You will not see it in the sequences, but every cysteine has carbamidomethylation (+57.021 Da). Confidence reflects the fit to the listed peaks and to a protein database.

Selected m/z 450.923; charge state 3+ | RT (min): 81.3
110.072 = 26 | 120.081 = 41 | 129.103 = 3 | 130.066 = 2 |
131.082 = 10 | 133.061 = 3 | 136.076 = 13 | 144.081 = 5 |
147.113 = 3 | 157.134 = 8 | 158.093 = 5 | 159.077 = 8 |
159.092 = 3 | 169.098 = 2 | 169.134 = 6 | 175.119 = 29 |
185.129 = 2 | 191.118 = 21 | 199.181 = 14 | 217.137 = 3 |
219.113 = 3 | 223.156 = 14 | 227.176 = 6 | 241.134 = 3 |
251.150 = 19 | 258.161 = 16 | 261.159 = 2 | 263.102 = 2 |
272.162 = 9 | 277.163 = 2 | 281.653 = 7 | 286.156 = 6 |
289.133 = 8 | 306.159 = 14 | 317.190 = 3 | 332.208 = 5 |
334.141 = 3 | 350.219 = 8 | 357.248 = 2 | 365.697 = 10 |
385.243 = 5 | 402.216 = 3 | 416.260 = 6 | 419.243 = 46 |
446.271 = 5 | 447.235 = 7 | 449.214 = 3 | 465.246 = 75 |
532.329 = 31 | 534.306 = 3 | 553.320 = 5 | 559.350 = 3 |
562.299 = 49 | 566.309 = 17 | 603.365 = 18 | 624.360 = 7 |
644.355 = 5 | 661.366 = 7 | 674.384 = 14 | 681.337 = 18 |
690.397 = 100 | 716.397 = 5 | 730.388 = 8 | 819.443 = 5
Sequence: HIVDPVSALIMR (0.99)
Elemental formula: C60H103N17O16S; Explained intensity: 71%
Peak annotations:
110.072 = 26 imm(H) | 120.081 = 41 ? | 129.103 = 3 ? | 130.066 = 2 ? |
131.082 = 10 int(SA-CO) | 133.061 = 3 ? | 136.076 = 13 ? | 144.081 = 5 ? |
147.113 = 3 ? | 157.134 = 8 int(AL-CO) | 158.093 = 5 y_1-NH3 | 159.077 = 8 int(SA) |
159.092 = 3 ? | 169.098 = 2 ? | 169.134 = 6 ? | 175.119 = 29 y_1 |
185.129 = 2 int(AL) | 191.118 = 21 ? | 199.181 = 14 int(LI-CO) | 217.137 = 3 ? |
219.113 = 3 ? | 223.156 = 14 a_2 | 227.176 = 6 int(LI) | 241.134 = 3 ? |
251.150 = 19 b_2 | 258.161 = 16 ? | 261.159 = 2 ? | 263.102 = 2 ? |
272.162 = 9 int(SAL) | 277.163 = 2 ? | 281.653 = 7 b_5²⁺ | 286.156 = 6 ? |
289.133 = 8 y_2-NH3 | 306.159 = 14 y_2 | 317.190 = 3 ? | 332.208 = 5 b_3-H2O |
334.141 = 3 ? | 350.219 = 8 b_3 | 357.248 = 2 ? | 365.697 = 10 b_7-H2O²⁺ |
385.243 = 5 int(SALI) | 402.216 = 3 y_3-NH3 | 416.260 = 6 ? | 419.243 = 46 y_3 |
446.271 = 5 ? | 447.235 = 7 b_4-H2O | 449.214 = 3 ? | 465.246 = 75 b_4 |
532.329 = 31 y_4 | 534.306 = 3 a_5 | 553.320 = 5 ? | 559.350 = 3 ? |
562.299 = 49 b_5 | 566.309 = 17 ? | 603.365 = 18 y_5 | 624.360 = 7 ? |
644.355 = 5 ? | 661.366 = 7 b_6 | 674.384 = 14 ? | 681.337 = 18 ? |
690.397 = 100 y_6 | 716.397 = 5 ? | 730.388 = 8 b_7-H2O | 819.443 = 5 b_8

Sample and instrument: Organism: Methylocystis hydrogenophila. Sample details: strain: SC2; material: cells. Protease used: trypsin. Spectra from Q Exactive.